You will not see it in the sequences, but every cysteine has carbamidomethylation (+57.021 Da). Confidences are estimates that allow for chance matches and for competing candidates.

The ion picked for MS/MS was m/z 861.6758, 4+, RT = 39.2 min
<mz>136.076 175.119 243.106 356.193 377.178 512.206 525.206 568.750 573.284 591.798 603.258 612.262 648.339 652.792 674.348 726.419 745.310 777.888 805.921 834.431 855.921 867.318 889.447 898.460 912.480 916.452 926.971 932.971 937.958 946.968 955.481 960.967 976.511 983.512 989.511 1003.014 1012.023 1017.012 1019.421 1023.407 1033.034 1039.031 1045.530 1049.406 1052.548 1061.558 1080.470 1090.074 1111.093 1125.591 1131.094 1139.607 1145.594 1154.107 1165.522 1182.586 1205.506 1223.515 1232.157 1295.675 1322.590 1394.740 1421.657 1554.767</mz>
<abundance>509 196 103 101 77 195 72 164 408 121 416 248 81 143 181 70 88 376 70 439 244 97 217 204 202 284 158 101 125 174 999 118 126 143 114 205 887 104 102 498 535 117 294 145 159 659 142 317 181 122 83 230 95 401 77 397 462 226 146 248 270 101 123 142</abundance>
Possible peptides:
* RMPCAEDYLSVVLNQLCVLHEK[+114.0317]TPVSDR - 85%
PTMs: glutarylation on K22
Chemical formula: C147H239N41O48S3
Calculated monoisotopic mass: 3442.6683 Da
Matched intensity: 67%
Backbone bonds with an ion: 17 of 27
Measured neutral mass: 3442.674 Da
What each peak is: {"Y immonium": 136.076, "y1": 175.119, "LNQ internal": 356.193, "y3": 377.178, "b8²⁺": 512.206, "b9²⁺": 568.750, "y9²⁺": 591.798, "b10-H2O²⁺": 603.258, "b10²⁺": 612.262, "y10²⁺": 648.339, "b11-H2O²⁺": 652.792, "y6": 674.348, "b6": 745.310, "y12²⁺": 777.888, "y13²⁺": 834.431, "y14-H2O²⁺": 889.447, "y14²⁺": 898.460, "y15-NH3²⁺": 946.968, "y15²⁺": 955.481, "y16-H2O²⁺": 1003.014, "y16²⁺": 1012.023, "b8": 1023.407, "y8": 1045.530, "y17-H2O²⁺": 1052.548, "y17²⁺": 1061.558, "y18²⁺": 1111.093, "y19-H2O²⁺": 1145.594, "y9": 1182.586, "b10-H2O": 1205.506, "b10": 1223.515, "y10": 1295.675, "b11": 1322.590, "y11": 1394.740, "b12": 1421.657, "y12": 1554.767}

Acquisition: Sampled organism(s): Homo sapiens. The sample: material: amniotic fluid. The enzyme used for digestion was trypsin. The mass spectrometer used for acquisition was Orbitrap Exploris 480.